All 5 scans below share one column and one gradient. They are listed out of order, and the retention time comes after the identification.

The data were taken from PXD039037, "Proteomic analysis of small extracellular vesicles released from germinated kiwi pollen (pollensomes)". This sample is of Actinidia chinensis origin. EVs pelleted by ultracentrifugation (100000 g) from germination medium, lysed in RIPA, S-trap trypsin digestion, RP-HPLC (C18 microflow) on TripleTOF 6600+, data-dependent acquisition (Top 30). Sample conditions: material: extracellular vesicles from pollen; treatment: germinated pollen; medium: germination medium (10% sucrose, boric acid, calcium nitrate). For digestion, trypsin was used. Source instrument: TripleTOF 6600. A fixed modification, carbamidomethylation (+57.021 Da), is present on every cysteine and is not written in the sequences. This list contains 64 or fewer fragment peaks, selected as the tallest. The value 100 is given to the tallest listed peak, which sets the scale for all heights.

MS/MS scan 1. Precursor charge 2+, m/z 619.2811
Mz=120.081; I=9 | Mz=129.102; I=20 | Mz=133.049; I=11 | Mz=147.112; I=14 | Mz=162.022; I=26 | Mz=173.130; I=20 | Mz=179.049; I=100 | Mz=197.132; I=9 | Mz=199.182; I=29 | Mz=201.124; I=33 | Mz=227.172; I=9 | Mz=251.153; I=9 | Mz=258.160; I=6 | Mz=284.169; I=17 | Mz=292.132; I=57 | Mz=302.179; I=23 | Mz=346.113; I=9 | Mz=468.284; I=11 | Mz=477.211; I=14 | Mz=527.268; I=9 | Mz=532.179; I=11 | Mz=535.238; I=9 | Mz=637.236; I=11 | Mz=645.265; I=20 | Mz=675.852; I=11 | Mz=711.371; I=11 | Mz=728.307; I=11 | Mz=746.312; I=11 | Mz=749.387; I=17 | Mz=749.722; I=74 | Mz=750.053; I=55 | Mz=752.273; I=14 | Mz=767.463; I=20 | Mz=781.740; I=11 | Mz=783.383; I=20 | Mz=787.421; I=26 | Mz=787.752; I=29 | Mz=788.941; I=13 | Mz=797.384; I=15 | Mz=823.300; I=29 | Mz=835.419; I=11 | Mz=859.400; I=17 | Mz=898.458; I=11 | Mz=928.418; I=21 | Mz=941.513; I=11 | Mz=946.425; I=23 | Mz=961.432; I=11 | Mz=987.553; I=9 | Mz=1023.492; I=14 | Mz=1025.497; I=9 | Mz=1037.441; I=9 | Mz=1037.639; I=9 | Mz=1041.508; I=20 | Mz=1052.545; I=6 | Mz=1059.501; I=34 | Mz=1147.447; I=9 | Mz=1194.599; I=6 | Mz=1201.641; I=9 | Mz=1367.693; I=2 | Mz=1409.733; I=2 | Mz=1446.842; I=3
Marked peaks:
ion	m/z
y1 +C	179.049
y2 +L	292.132
y4 +GQ	477.211
y5 +C	637.236
y6 +D	752.273
y7 +A	823.300
y9 +TI	1037.441
b2 +TV	201.124
b9	946.425
b10 +L	1059.501
b5-H2O	468.284
b9-H2O	928.418
b10-H2O	1041.508
a2	173.130
Interpretation: TVTIADCGQLC, 0.99
Recorded at 27.1 min

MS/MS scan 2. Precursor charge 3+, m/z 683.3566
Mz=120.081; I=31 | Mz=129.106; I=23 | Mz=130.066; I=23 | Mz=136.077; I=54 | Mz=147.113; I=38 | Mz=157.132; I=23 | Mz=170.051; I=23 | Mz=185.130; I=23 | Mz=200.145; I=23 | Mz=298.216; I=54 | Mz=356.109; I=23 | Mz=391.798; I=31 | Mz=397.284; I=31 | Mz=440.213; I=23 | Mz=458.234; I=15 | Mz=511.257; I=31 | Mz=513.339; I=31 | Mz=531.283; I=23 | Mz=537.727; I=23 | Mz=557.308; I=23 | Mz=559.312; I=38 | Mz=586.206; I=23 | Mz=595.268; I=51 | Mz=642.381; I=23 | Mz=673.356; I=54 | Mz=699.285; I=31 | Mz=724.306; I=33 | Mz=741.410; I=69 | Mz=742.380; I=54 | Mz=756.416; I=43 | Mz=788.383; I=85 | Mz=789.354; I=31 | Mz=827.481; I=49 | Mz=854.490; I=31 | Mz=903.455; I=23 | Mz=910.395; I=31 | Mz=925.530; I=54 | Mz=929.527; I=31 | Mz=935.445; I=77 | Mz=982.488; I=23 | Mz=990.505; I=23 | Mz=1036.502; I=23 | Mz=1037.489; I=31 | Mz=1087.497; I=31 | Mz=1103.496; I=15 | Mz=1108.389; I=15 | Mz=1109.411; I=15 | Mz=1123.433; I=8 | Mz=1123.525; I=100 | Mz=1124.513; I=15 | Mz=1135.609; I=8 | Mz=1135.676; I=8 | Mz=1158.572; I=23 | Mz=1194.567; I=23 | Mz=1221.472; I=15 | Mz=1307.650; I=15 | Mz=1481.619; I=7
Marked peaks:
ion	m/z
y1 +K	147.113
y5	559.312
y6 +N	673.356
y7 +D	788.383
y8 +F	935.445
y9 +T	1036.502
y10 +S	1123.525
y11 +A	1194.567
y12 +I	1307.650
b2 +LA	185.130
b3 +L	298.216
b4 +V	397.284
b8	741.410
b9 +I	854.490
b10 +A	925.530
a2	157.132
imm(F)	120.081
Interpretation: LALVTGGEIASTFDNPESVK, 0.99
Recorded at 37.2 min

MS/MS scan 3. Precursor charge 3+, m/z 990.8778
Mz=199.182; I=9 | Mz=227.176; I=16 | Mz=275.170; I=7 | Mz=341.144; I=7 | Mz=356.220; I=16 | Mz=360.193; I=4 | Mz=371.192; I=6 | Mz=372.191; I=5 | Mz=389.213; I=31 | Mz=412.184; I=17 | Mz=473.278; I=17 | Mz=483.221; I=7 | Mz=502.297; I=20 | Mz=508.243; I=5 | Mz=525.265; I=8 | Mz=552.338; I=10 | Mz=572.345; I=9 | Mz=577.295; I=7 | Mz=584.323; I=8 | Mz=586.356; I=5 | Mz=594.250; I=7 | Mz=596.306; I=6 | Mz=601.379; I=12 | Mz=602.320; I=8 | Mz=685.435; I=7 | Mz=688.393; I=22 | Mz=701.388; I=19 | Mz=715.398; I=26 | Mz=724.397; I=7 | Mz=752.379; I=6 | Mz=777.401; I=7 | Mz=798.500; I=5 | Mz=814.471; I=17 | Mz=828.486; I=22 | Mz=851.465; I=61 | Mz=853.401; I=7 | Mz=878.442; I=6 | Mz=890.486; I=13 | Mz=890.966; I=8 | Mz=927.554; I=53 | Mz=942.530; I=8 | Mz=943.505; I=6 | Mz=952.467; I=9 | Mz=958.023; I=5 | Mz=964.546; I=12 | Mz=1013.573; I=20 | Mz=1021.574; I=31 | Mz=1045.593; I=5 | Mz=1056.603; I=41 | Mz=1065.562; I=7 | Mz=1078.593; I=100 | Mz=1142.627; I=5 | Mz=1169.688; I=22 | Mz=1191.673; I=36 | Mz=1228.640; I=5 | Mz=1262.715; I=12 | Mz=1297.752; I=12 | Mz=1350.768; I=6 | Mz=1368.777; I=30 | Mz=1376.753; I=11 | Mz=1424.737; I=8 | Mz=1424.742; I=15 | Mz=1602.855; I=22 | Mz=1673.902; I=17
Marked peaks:
ion	m/z
y2 +QK	275.170
y3 +N	389.213
y4 +L	502.297
y5 +V	601.379
y6 +S	688.393
y7 +Y	851.465
y8 +I	964.546
y9 +G	1021.574
y10 +G	1078.593
y11 +L	1191.673
y12 +A	1262.715
y13 +N	1376.753
y15 +PE	1602.855
y16 +A	1673.902
y18^2 +IQ	958.023
b2 +LL	227.176
b3 +E	356.220
b5 +PV	552.338
b6 +Y	715.398
b7 +L	828.486
b8 +V	927.554
b9 +E	1056.603
b10 +I	1169.688
b11 +Q	1297.752
b12 +A	1368.777
y3-NH3	372.191
b12-H2O	1350.768
a2	199.182
int PEN	341.144
int PVY	360.193
int EIQ	371.192
int APEN	412.184
int PVYL	473.278
int PENAL	525.265
int PVYLV	572.345
int PVYLVE	701.388
Interpretation: LLEPVYLVEIQAPENALGGIYSVLNQK, 0.99
Recorded at 45.5 min

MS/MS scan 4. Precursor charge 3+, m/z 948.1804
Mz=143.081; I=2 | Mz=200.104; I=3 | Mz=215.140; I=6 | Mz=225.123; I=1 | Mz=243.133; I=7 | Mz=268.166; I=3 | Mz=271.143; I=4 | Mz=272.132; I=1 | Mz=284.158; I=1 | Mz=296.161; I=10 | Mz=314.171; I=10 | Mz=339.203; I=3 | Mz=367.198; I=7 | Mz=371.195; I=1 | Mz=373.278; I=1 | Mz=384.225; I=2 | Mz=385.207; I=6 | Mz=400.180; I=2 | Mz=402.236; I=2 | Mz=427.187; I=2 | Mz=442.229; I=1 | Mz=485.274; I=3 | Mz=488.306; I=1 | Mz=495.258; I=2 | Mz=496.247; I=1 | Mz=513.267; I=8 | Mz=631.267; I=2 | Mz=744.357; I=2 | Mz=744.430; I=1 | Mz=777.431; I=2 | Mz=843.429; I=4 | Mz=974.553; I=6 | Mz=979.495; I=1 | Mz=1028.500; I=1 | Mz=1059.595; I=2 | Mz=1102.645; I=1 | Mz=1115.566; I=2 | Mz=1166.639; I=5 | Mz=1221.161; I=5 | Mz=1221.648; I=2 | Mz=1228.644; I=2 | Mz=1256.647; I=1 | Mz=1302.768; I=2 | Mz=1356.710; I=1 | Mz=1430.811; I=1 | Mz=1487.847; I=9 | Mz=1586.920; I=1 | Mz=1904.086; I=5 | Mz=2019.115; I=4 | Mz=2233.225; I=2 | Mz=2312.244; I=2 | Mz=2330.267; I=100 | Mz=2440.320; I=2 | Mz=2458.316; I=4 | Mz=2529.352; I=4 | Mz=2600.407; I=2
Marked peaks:
ion	m/z
y3 +IIK	373.278
y4 +D	488.306
y8	974.553
y9 +K	1102.645
y11 +SL	1302.768
y13 +GA	1430.811
y14 +G	1487.847
y14^2	744.430
y15 +V	1586.920
y18 +GFL	1904.086
y19 +D	2019.115
y20^2 +V	1059.595
y21 +D	2233.225
y22 +P	2330.267
y23 +Q	2458.316
y24 +A	2529.352
y25 +A	2600.407
b2 +EL	243.133
b3 +A	314.171
b4 +A	385.207
b5 +Q	513.267
y22-H2O	2312.244
y23-H2O	2440.320
y23-NH3^2	1221.161
b2-H2O	225.123
b3-H2O	296.161
b4-H2O	367.198
b5-H2O	495.258
b5-NH3	496.247
a2	215.140
a5	485.274
int AA	143.081
int AQ	200.104
int LAAQ	384.225
int PDVDGF	631.267
Interpretation: ELAAQPDVDGFLVGGASLKPEFIDIIK, 0.99
Recorded at 43.1 min

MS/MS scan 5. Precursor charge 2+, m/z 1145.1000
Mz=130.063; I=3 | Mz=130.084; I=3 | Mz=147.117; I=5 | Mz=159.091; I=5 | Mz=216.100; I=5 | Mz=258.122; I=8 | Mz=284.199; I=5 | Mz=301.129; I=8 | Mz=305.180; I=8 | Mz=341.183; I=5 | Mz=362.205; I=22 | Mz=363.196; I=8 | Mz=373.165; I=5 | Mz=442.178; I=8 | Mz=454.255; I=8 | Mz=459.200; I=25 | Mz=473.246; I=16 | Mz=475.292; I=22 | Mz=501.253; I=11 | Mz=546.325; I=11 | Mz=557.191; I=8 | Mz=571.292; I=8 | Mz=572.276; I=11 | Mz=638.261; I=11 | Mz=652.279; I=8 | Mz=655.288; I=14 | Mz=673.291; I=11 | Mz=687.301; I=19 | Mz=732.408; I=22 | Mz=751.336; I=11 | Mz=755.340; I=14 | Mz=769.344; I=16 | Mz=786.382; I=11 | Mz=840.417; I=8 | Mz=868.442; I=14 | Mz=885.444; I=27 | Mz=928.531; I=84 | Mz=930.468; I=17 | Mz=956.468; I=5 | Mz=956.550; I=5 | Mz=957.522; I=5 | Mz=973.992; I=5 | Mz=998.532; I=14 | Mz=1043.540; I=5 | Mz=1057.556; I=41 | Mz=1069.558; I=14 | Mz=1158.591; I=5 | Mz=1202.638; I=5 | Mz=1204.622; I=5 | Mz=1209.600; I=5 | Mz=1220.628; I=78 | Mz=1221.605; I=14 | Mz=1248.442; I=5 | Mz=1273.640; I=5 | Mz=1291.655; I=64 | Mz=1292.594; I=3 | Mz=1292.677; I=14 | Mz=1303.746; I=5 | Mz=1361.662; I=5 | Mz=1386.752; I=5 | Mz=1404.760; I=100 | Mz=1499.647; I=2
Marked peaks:
ion	m/z
y3 +TGK	305.180
y4 +G	362.205
y5 +I	475.292
y6 +A	546.325
y7 +W	732.408
y9 +PV	928.531
y10 +E	1057.556
y11 +Y	1220.628
y12 +A	1291.655
y13 +L	1404.760
b4	501.253
b5 +A	572.276
b6 +D	687.301
b7 +V	786.382
b8 +V	885.444
b9 +L	998.532
b10 +A	1069.558
b12 +YE	1361.662
y1-NH3	130.084
y11-H2O	1202.638
y12-H2O	1273.640
y13-H2O	1386.752
b7-NH3	769.344
int GTG	216.100
int WA	258.122
int VLA	284.199
int NW	301.129
int SNWA	459.200
imm(W)	159.091
Interpretation: ISNWADVVLAYEPVWAIGTGK, 0.99
Recorded at 45.0 min